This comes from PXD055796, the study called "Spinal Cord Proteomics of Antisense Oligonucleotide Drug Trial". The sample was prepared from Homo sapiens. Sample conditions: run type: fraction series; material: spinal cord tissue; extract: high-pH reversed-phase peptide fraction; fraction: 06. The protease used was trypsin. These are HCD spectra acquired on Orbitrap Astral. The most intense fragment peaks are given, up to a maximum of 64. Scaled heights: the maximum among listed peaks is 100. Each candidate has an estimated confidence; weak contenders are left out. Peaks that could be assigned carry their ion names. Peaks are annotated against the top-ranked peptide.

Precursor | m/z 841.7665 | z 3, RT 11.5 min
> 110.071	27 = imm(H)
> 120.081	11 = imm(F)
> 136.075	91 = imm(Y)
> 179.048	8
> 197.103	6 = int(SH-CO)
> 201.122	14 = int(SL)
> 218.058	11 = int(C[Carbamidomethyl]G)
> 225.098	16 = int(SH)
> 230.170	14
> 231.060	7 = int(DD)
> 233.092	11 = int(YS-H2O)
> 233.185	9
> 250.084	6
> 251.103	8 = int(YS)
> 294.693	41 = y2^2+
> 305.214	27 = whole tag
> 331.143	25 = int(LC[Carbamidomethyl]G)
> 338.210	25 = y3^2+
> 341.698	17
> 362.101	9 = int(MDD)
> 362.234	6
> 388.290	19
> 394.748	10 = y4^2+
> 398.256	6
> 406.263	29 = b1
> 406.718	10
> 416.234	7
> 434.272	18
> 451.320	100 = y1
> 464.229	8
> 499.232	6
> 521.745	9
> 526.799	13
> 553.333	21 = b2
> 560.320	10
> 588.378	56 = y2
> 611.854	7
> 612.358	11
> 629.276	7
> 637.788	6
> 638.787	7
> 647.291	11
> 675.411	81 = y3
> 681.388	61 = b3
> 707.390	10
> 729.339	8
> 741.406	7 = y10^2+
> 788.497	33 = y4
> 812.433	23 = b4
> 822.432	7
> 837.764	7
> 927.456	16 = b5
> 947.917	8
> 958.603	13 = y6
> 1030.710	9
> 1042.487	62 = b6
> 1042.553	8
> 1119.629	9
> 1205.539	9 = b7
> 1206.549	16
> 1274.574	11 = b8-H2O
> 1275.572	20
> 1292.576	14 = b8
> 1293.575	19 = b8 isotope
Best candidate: [TMTpro]-TFQMDDYSLC[Carbamidomethyl]GLISHK[TMTpro]
Chance of being right: 0.99
Molecular formula: C99[13C]14H177N23[15N]4O33S2
Monoisotopic mass: 2522.2795 Da
Error: -0.7 ppm
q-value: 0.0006
Protein: von Willebrand factor A domain-containing protein 5A (VWA5A, O00534)
Protein positions: 654-669
Organism: Homo sapiens
Observed mass: 2522.278 Da
Residues the ladder does not order: L9-C10, G11-L12